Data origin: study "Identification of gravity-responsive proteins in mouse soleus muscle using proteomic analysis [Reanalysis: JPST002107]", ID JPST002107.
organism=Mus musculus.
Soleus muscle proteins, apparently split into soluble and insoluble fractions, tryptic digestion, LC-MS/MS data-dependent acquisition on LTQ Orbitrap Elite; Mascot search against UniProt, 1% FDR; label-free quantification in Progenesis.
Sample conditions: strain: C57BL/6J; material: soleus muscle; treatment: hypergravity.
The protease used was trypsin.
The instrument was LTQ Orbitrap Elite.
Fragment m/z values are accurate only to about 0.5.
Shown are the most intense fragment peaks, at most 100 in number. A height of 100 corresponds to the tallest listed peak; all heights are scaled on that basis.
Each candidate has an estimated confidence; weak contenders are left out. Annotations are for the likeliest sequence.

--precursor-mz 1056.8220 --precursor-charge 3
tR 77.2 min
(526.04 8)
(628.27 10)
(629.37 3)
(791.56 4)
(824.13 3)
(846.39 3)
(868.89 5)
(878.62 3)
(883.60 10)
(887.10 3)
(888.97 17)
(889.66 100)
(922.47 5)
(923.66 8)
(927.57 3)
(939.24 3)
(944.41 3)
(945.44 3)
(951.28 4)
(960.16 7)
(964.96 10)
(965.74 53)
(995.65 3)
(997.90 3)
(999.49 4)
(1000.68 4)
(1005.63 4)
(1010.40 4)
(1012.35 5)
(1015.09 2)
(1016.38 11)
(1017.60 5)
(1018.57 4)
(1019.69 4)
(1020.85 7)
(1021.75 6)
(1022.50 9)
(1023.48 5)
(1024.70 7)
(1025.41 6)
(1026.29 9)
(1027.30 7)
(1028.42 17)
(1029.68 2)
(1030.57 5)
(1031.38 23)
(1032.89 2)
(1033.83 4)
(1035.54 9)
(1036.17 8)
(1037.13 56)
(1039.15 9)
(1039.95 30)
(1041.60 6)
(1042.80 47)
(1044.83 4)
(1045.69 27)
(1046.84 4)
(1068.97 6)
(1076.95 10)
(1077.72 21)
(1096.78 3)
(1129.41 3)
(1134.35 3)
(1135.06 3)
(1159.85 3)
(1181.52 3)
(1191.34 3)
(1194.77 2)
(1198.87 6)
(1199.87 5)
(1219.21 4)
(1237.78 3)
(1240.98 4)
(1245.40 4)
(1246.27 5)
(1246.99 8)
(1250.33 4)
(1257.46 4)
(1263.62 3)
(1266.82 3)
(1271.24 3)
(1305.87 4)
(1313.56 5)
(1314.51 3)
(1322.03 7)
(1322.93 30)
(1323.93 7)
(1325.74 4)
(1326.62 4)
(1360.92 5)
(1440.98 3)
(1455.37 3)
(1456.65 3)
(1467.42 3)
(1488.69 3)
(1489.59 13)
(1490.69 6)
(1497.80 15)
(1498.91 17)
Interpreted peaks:
mz,ion
628.27,y6+
1181.52,y11+
1325.74,y13+ +SG
1456.65,y14+ +M
526.04,b4+
1497.80,b27++
883.60,y17-H2O++
629.37,y6+ iso1
1326.62,y13+ iso1
Shortlist:
1) C[Carbamidomethyl]DIDIRKDLYANNVMSGGTTMYPGIADR and a sodium ion in place of a proton (+21.982 Da), position not fixed by the fragments (40%)